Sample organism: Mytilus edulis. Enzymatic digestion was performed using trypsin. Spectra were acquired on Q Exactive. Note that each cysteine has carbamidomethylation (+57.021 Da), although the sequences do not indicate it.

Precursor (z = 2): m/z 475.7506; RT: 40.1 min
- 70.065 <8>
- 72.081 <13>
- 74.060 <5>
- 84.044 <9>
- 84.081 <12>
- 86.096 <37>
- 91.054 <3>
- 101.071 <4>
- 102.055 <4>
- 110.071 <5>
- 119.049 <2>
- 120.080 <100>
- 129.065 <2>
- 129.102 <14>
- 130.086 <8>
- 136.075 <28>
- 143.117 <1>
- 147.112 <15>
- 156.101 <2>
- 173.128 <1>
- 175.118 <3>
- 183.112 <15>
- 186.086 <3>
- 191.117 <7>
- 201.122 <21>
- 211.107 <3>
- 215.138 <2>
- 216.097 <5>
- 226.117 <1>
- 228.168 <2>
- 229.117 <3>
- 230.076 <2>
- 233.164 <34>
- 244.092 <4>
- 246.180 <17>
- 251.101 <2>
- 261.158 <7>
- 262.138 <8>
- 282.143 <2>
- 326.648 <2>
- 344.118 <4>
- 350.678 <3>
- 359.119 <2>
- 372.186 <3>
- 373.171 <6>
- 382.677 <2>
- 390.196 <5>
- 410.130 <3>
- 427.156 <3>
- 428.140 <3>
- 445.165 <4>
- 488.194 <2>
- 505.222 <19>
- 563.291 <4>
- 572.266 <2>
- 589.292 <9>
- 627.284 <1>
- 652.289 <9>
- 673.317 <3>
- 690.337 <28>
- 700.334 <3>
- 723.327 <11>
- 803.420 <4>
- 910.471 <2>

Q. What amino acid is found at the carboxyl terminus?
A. Residue: lysine (K).

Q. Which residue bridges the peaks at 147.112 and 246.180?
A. The observed gap, 99.068, agrees with the residue mass of valine (V), 99.068.

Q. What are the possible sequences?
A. FLTNGGDVK (confidence 99%)

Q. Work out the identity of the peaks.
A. 147.112 = y1, 246.180 = y2, 589.292 = y6, 690.337 = y7, 803.420 = y8, 261.158 = b2, 129.102 = y1-H2O, 130.086 = y1-NH3, 228.168 = y2-H2O, 572.266 = y6-NH3, 673.317 = y7-NH3, 233.164 = a2, 215.138 = LT internal, 216.097 = TN internal, 230.076 = GGD internal, 344.118 = NGGD internal, 72.081 = immonium V, 74.060 = immonium T, 84.081 = immonium K-NH3, 86.096 = immonium L/I, 120.080 = immonium F